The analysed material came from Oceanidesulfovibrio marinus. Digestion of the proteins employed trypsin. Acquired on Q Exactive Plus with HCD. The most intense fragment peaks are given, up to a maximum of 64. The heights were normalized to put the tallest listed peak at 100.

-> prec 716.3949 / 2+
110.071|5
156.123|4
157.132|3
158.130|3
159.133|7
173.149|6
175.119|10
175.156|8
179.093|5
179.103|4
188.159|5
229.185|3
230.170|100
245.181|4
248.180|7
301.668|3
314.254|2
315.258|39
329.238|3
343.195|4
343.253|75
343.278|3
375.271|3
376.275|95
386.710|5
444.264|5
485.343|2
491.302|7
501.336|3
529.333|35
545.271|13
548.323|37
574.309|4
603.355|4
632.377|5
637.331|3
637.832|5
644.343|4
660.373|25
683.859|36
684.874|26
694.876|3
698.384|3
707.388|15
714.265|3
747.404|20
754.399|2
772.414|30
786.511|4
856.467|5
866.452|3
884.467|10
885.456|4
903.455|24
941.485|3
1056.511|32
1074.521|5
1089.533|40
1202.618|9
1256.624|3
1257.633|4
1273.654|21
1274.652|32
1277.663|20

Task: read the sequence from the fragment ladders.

With m/z 716.3949 and charge 2+, the precursor has a neutral mass of 1430.775 Da.

y ladder, starting at 19.018 for water plus a proton, read from the C-terminus:
y1 376.275: +357.257 = K(+229.16)
y2 491.302: +115.027 = D
y3 548.323: +57.021 = G
y5 772.414: +224.091 = possibly H + S (order not shown)
y6 903.455: +131.041 = M
y7 1089.533: +186.078 = W
From the final y ion to the whole peptide (MH+): 342.25 = L/I with the terminal +229.16

Take a proton (1.007) as the start and read the b series from the N-terminus:
b1 343.253: +342.246 = L/I with the terminal +229.16
b2 529.333: +186.080 = W
b3 660.373: +131.040 = M
b4 747.404: +87.031 = S
b5 884.467: +137.063 = H
b6 941.485: +57.018 = G
b7 1056.511: +115.026 = D
From the last b ion to the whole peptide (MH+ - H2O): 357.26 = K(+229.16)

The peptide matched here is [TMT6plex]-IWMSHGDK[TMT6plex]; its mass is calculated as 1430.775 Da. The ladders do not distinguish L from I.

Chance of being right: 0.99
Fragment annotation:
110.071 → H immonium
230.170 → cleaved tag
315.258 → a1
343.195 → y4^2+
343.253 → b1
376.275 → y1
386.710 → y5^2+
491.302 → y2
501.336 → a2
529.333 → b2
545.271 → y7^2+
548.323 → y3
632.377 → a3
660.373 → b3
707.388 → p-H2O^2+
747.404 → b4
754.399 → y5-H2O
772.414 → y5
856.467 → a5
866.452 → b5-H2O
884.467 → b5
903.455 → y6
941.485 → b6
1056.511 → b7
1089.533 → y7